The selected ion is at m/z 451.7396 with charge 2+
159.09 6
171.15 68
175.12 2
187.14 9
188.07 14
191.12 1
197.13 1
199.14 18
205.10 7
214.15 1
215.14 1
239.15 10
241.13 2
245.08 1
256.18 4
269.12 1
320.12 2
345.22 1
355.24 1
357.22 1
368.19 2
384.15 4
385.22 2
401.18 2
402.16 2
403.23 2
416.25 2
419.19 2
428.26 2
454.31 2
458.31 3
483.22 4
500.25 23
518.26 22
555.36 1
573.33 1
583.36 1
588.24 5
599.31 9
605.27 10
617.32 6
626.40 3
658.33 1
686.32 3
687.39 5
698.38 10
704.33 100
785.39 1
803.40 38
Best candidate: VVVREDW
Probability correct: 99%
Modifications: none | Chemical formula: C41H63N11O12 | Error: -1.2 ppm | Explained intensity: 73% | Cleavages seen: 6 of 6 | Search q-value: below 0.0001 | Species: Ruegeria pomeroyi | Neutral mass: 901.465 Da
What each peak is:
mz,ion
704.33,y_5+
171.15,a_2+
803.40,y_6+
500.25,int VRED
199.14,b_2+
605.27,y_4+
698.38,b_6+
205.10,y_1+
159.09,imm W
588.24,y_4-NH3+
256.18,int VR
686.32,y_5-H2O+
385.22,int VRE
401.18,int RED
454.31,b_4+
320.12,y_2+
555.36,a_5+
785.39,y_6-H2O+
355.24,int VVR
583.36,b_5+
245.08,int ED

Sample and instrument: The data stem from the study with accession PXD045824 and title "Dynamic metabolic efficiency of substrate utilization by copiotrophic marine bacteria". Species in the dataset: Alteromonas macleodii and Ruegeria pomeroyi DSS-3. Sample details: strain: DSS-3; material: cells; medium: acetate. Digestion protease: trypsin. Data acquired on Orbitrap Fusion.